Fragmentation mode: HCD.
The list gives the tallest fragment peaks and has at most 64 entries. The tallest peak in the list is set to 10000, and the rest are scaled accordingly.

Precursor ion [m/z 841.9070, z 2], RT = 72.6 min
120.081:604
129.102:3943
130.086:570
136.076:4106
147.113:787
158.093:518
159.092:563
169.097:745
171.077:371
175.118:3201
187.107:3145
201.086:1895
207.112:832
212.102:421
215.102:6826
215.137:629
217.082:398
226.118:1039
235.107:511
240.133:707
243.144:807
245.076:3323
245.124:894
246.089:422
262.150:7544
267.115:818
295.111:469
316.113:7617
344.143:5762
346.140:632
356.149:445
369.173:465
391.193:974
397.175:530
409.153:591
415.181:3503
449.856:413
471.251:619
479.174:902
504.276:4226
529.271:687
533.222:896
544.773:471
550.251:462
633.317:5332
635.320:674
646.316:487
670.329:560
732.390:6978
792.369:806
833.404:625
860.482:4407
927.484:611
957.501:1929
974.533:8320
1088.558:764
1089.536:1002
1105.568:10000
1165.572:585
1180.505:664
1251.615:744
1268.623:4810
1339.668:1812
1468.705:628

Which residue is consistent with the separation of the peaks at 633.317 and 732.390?
The residue matching the gap of 99.073 is valine (V), residue mass 99.068.

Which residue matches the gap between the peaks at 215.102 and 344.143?
It works out to 129.041, which fits glutamate (E) (residue mass 129.043).

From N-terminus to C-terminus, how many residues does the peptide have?
The peptide is 14 residues long.

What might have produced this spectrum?
VDEAYMNKVELESR, probability 99%

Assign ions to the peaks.
1105.568 -> y9+, 974.533 -> y8+, 316.113 -> DEA internal, 262.150 -> y2+, 732.390 -> y6+, 215.102 -> b2+, 344.143 -> b3+, 633.317 -> y5+, 1268.623 -> y10+, 860.482 -> y7+, 504.276 -> y4+, 136.076 -> imm. Y, 415.181 -> b4+, 245.076 -> DE internal, 175.118 -> y1+, 187.107 -> a2+, 957.501 -> y8-NH3+, 201.086 -> EA internal, 1339.668 -> y11+, 391.193 -> y3+, 479.174 -> DEAY internal, 245.124 -> y2-NH3+, 207.112 -> AY-CO internal, 267.115 -> YM-CO internal, 243.144 -> NK internal, 792.369 -> y13++, 1468.705 -> y12+, 471.251 -> NKVE internal, 409.153 -> YMN internal, 670.329 -> y11++, 397.175 -> b4-H2O+, 158.093 -> y1-NH3+, 235.107 -> AY internal, 544.773 -> y9-NH3++, 295.111 -> YM internal, 246.089 -> MN internal, 217.082 -> ES internal